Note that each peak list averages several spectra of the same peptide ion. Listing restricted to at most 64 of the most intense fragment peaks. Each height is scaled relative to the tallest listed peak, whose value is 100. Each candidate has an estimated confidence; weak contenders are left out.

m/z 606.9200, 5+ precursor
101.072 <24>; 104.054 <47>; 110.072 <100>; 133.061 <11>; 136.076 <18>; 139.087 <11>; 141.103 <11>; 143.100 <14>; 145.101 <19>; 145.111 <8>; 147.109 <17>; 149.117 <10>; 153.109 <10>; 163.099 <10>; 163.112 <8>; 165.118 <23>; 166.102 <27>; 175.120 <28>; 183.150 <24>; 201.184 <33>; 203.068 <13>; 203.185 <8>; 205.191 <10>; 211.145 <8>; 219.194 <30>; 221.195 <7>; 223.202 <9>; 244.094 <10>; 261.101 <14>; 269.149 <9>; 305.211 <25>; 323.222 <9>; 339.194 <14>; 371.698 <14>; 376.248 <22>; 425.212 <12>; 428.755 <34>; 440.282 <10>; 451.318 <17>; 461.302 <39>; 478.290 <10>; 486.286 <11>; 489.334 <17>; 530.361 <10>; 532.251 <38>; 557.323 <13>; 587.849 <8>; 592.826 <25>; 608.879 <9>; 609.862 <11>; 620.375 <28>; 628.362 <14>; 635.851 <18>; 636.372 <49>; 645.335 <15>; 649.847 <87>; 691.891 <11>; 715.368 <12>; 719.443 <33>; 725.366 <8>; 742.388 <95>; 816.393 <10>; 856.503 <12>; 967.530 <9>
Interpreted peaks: y1 at 175.12 | y6 at 532.25 | y7 at 645.34 | y8 at 742.39 | y8(2+) at 371.70 | y9(2+) at 587.85 | y10(2+) at 636.37 | b1 at 376.25 | b2 at 489.33 | b3 at 620.38 | b4 at 719.44 | b5 at 856.50 | b5(2+) at 428.76 | b6(2+) at 478.29 | b9(2+) at 592.83 | b10(2+) at 649.85 | b11(2+) at 715.37 | b13(2+) at 816.39 | y8-NH3 at 725.37 | y11-NH3(2+) at 691.89 | internal PL-CO at 183.15 | internal SD at 203.07 | internal PL at 211.15 | internal DQ at 244.09 | internal PK(itraq8) at 530.36 | Q immonium at 101.07 | M immonium at 104.05 | H immonium at 110.07 | cleaved tag at 305.21
Candidate peptides: {"(itraq8)-ALMVHVGGDNMSDQPK(itraq8)PLGGGGER": "almost certain"}
Chemical formula: C114[13C]14H212N38[15N]2O40S2
Theoretical neutral mass: 3029.5636 Da
Order not shown by the fragments: G7-D9, S12-D13, G19-E23

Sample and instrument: The sample comes from Escherichia coli. The technique used to fragment the peptides was HCD.